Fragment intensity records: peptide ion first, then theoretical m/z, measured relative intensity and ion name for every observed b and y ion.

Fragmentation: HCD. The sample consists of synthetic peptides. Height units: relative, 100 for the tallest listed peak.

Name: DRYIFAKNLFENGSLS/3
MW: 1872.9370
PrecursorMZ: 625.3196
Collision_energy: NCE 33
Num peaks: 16
106.050 100 y1
219.134 61 y2
272.135 8 b2
435.199 11 b3
504.767 13 b8^2
548.283 53 b4
561.309 23 b9^2
634.843 22 b10^2
695.351 40 b5
699.364 29 b11^2
756.386 9 b12^2
766.388 69 b6
784.896 10 b13^2
828.412 19 b14^2
894.483 17 b7
1008.526 14 b8

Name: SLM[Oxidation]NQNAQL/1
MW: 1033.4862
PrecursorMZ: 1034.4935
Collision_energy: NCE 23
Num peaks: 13
260.160 1 y2
331.198 1 y3
348.159 4 b3
445.241 3 y4
462.202 6 b4
573.299 9 y5
590.260 42 b5
687.342 13 y6
704.303 37 b6
775.340 100 b7
834.377 22 y7
903.399 71 b8
947.461 2 y8

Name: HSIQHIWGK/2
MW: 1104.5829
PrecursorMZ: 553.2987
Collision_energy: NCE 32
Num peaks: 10
147.113 100 y1
204.134 66 y2
225.098 30 b2
302.154 23 b5^2
358.696 9 b6^2
390.214 45 y3
466.241 27 b4
603.300 30 b5
716.384 35 b6
968.531 14 y8

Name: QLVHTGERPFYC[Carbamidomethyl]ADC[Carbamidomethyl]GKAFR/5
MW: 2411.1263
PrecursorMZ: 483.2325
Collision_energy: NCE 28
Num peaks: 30
175.119 11 y1
239.642 3 b4^2
242.150 4 b2
261.163 6 y4^2
289.674 7 y5^2
322.187 11 y2
341.218 2 b3
362.160 8 y9^3
369.689 100 y6^2
383.198 3 b7^2
393.224 44 y3
416.515 4 y10^3
427.203 41 y7^2
461.249 16 b8^2
462.721 93 y8^2
497.888 2 y12^3
521.319 8 y4
542.737 79 y9^2
549.922 4 y13^3
578.341 25 y5
592.936 9 y14^3
611.943 49 y15^3
612.271 49 b15^3
624.268 8 y10^2
645.626 72 y16^3
664.841 14 b11^2
691.312 12 y17^3
738.372 9 y6
853.398 9 y7
924.436 3 y8

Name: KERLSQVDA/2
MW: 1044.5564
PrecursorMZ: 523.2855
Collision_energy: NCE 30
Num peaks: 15
205.082 30 y2
258.145 2 b2
304.150 6 y3
307.685 2 b5^2
371.714 23 b6^2
414.246 4 b3
421.248 50 b7^2
478.762 100 b8^2
527.330 3 b4
614.362 5 b5
742.421 27 b6
788.426 5 y7
841.489 18 b7
917.469 10 y8
956.516 4 b8

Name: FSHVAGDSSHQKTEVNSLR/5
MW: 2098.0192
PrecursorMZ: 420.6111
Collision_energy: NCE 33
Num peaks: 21
175.119 62 y1
288.203 27 y2
372.167 50 b3
375.235 92 y3
462.576 3 y12^3
471.235 14 b4
489.278 100 y4
519.925 3 y14^3
542.272 3 b5
577.255 3 b11^2
588.346 36 y5
606.328 16 y10^2
693.360 9 y12^2
714.321 6 b7
717.389 12 y6
750.874 3 y13^2
779.384 13 y14^2
814.903 11 y15^2
818.437 18 y7
946.532 8 y8
1074.590 8 y9

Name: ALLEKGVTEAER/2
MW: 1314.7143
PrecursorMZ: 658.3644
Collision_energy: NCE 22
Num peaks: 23
175.119 11 y1
185.128 18 b2
298.213 20 b3
304.162 3 y2
375.199 14 y3
427.255 31 b4
445.241 18 y8^2
504.241 6 y4
509.762 21 y9^2
555.350 13 b5
566.304 74 y10^2
605.289 25 y5
612.372 8 b6
622.846 12 y11^2
704.357 11 y6
711.440 15 b7
761.379 100 y7
812.488 4 b8
889.474 28 y8
941.530 5 b9
1018.516 17 y9
1131.600 6 y10
1141.610 5 b11

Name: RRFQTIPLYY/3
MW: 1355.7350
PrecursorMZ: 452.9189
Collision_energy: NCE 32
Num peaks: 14
182.081 44 y1
294.672 1 b4^2
313.210 1 b2
345.145 8 y2
345.196 12 b5^2
401.738 38 b6^2
450.264 75 b7^2
506.806 100 b8^2
588.336 14 b4
588.338 14 b9^2
689.384 1 b5
802.468 8 b6
899.521 2 b7
1012.605 6 b8